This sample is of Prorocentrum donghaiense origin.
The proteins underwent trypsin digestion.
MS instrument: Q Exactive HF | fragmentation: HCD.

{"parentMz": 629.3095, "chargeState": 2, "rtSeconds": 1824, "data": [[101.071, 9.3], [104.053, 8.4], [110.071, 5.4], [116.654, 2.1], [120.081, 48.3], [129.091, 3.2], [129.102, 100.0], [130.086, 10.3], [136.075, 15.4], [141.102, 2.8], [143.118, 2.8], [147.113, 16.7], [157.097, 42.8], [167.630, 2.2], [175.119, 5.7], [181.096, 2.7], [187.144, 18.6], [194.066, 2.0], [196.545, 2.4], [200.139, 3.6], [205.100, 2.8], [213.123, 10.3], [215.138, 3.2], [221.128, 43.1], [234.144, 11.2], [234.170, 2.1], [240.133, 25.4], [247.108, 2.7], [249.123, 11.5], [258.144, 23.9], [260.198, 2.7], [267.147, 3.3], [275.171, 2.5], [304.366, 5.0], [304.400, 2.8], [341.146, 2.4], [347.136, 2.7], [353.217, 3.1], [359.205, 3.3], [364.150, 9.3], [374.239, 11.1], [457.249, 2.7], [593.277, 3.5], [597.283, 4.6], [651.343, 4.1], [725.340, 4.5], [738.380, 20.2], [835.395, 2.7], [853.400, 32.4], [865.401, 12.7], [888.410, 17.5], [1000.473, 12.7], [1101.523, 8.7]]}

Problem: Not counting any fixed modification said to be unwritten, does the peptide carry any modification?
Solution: No, nothing to report.

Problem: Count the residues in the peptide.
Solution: A total of 12 residues.

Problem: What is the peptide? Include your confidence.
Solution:
- GVTFDSGGYNLK [0.99]

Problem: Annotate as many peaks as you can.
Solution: 147.113 y1+ | 260.198 y2+ | 374.239 y3+ | 651.343 y6+ | 738.380 y7+ | 853.400 y8+ | 1000.473 y9+ | 1101.523 y10+ | 157.097 b2+ | 258.144 b3+ | 130.086 y1-NH3+ | 835.395 y8-H2O+ | 240.133 b3-H2O+ | 129.102 a2+ | 221.128 int TF-CO | 249.123 int TF | 364.150 int TFD | 120.081 Imm-F | 136.075 Imm-Y

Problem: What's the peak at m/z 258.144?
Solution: m/z 258.144 corresponds to b3+, i.e. the first 3 residues (GVT), charge 1+.

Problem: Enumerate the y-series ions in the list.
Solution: y1, y2, y3, y6, y7, y8, y9 and y10.